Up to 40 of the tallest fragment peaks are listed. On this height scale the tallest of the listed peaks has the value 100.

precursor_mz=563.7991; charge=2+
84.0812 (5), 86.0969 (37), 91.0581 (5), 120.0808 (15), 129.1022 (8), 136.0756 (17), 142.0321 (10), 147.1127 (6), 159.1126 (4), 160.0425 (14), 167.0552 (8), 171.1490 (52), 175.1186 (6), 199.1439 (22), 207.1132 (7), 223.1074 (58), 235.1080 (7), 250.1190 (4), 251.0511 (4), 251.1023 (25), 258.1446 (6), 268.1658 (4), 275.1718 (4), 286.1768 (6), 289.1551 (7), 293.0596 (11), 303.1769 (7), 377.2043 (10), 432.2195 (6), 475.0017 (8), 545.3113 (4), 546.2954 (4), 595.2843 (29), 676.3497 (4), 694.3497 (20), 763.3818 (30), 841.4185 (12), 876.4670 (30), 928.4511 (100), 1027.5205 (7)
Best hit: VVSFVYEGAR
Confidence in the match: secure
Next best: n/a
Modifications: none
Molecular formula: C52H79N13O15
Theoretical neutral mass: 1125.5819 Da
Mass error: +1.6 ppm
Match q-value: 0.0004
Measured neutral mass: 1125.584 Da
Annotation:
mz,ion
120.08,immonium F
136.08,immonium Y
171.15,a2
175.12,y1
199.14,b2
207.11,internal SF-CO
235.11,internal SF
268.17,b3-H2O
286.18,b3
303.18,y3
432.22,y4
595.28,y5
694.35,y6
841.42,y7
928.45,y8
1027.52,y9

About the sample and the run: The sample originates from Flavobacterium johnsoniae. Sample conditions: strain: CJ1827 (streptomycin-resistant derivative of ATCC 17061); material: cell lysate; medium: Casitone Yeast Extract (CYE); extract: anti-GFP co-immunoprecipitation after DSSO cross-linking. Proteolytic enzyme: trypsin. The mass spectrometer was Q Exactive Plus. Fragment peaks have been charge-reduced to 1+ wherever their charge could be determined.